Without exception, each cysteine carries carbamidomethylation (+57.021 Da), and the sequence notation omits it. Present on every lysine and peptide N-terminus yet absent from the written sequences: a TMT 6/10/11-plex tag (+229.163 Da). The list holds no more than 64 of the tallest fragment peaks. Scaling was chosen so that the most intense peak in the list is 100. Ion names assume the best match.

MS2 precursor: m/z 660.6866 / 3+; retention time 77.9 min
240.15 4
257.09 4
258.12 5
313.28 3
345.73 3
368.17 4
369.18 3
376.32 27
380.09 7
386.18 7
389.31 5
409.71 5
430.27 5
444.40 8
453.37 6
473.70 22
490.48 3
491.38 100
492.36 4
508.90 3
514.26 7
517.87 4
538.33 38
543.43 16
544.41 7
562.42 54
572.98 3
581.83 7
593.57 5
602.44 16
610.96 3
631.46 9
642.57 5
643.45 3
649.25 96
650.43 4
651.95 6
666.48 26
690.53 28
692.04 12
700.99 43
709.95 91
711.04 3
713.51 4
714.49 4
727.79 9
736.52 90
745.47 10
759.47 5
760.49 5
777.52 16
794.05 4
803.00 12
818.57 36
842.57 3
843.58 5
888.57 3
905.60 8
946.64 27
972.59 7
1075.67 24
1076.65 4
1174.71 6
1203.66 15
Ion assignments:
376.32 → y_1
389.31 → y_5++
430.27 → b_2
444.40 → y_6-H2O++
453.37 → y_6++
473.70 → b_6++
491.38 → y_2
492.36 → y_2 13C
508.90 → y_7-H2O++
517.87 → y_7++
538.33 → b_7++
543.43 → b_3
562.42 → y_3
581.83 → y_8++
602.44 → b_8++
631.46 → y_4-H2O
666.48 → b_9++
690.53 → b_4
700.99 → b_10-H2O++
709.95 → b_10++
736.52 → b_11-H2O++
745.47 → b_11++
759.47 → y_5-H2O
777.52 → y_5
794.05 → b_12-H2O++
803.00 → b_12++
818.57 → b_5
888.57 → y_6-NH3
905.60 → y_6
946.64 → b_6
1075.67 → b_7
1076.65 → b_7 13C
1203.66 → b_8
Suggested sequence: AELFQQEQQSADK, probability 99%
Modifications: only the fixed ones
Chemical formula: C80[13C]8H140N20[15N]2O29
Calculated mass: 1979.0366 Da
Mass error: +0.7 ppm
Share of listed intensity explained: 76%
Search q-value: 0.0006
Source protein: Death-inducer obliterator 1 (DIDO1, Q9BTC0)
Measured neutral mass: 1979.038 Da

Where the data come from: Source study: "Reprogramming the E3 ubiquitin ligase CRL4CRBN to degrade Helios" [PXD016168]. Sample: Homo sapiens. The sample was digested using trypsin. The measurements used Orbitrap Fusion Lumos as the mass spectrometer and CID for fragmentation. MS2 resolution: low (0.5 m/z tolerance).